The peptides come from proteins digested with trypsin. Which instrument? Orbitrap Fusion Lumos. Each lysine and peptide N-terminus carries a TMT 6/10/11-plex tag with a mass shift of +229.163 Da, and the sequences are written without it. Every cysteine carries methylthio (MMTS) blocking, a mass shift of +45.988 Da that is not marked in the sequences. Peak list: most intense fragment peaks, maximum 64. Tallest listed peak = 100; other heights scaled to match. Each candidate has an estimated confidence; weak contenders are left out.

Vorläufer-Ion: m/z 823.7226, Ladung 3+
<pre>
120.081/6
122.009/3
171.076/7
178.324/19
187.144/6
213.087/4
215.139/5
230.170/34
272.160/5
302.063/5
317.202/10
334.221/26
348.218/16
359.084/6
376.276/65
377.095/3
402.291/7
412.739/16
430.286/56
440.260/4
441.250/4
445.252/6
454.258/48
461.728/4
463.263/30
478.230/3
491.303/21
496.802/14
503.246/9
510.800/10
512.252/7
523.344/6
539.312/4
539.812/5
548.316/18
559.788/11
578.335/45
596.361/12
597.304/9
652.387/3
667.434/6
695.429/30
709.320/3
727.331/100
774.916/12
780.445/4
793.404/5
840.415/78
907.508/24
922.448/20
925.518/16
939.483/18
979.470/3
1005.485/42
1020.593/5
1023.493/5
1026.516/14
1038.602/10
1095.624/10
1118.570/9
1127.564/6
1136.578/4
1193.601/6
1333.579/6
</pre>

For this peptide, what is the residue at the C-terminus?
K (lysine).

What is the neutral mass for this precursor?
That works out to 2468.146 Da: (m/z − 1.00728) × 3.

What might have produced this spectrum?
SLPS(ph)VETLGCTSVICSDK (0.99)

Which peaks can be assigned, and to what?
187.144: int(TL-CO), 215.139: int(TL), 230.170: cleaved tag, 272.160: int(TLG), 317.202: b1, 376.276: y1, 402.291: a2, 430.286: b2, 461.728: y6-NH3(2+), 491.303: y2, 578.335: y3, 596.361: b4-H3PO4, 695.429: b5-H3PO4, 709.320: y4-H2O, 727.331: y4, 793.404: b5, 840.415: y5, 922.448: b6, 925.518: b7-H3PO4, 939.483: y6, 1005.485: b7-H2O, 1023.493: b7, 1026.516: y7, 1038.602: b8-H3PO4, 1095.624: b9-H3PO4, 1118.570: b8-H2O, 1127.564: y8, 1136.578: b8, 1193.601: b9, 1333.579: y10

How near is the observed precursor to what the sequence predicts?
The theoretical value, m/z 823.7232, yields a relative error of -0.7 ppm.